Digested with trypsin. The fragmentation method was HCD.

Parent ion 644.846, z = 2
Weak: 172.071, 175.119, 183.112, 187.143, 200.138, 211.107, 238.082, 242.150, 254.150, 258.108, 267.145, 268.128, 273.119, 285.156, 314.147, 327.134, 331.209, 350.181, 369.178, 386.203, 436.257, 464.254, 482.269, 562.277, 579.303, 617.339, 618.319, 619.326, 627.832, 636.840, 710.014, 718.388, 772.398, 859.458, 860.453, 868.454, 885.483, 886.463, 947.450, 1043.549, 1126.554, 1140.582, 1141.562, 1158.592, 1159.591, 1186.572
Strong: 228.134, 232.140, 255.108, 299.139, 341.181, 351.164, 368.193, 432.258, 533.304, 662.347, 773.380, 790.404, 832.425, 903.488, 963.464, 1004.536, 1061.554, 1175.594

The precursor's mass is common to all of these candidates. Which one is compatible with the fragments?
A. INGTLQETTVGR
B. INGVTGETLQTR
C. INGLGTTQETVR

Choice A (INGTLQETTVGR). b and y ions that find a matching peak: 14 for A, 8 for B and 6 for C.

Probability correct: 99%
Labelled peaks: 175.12 y1+ | 232.14 y2+ | 331.21 y3+ | 432.26 y4+ | 533.30 y5+ | 662.35 y6+ | 790.40 y7+ | 903.49 y8+ | 1004.54 y9+ | 1061.55 y10+ | 1175.59 y11+ | 228.13 b2+ | 285.16 b3+ | 386.20 b4+ | 772.40 y7-H2O+ | 773.38 y7-NH3+ | 885.48 y8-H2O+ | 886.46 y8-NH3+ | 1043.55 y10-H2O+ | 579.30 y11-H2O++ | 211.11 b2-NH3+ | 267.15 b3-H2O+ | 268.13 b3-NH3+ | 368.19 b4-H2O+ | 369.18 b4-NH3+ | 200.14 a2+ | 172.07 int(NG) | 242.15 int(LQ) | 255.11 int(NGT-H2O) | 258.11 int(QE) | 273.12 int(NGT)
Probably mixed in: YYMNTQNVTR (2+), giving 327.13 b2+ | 617.34 y5+ | 718.39 y6+ | 832.43 y7+ | 963.46 y8+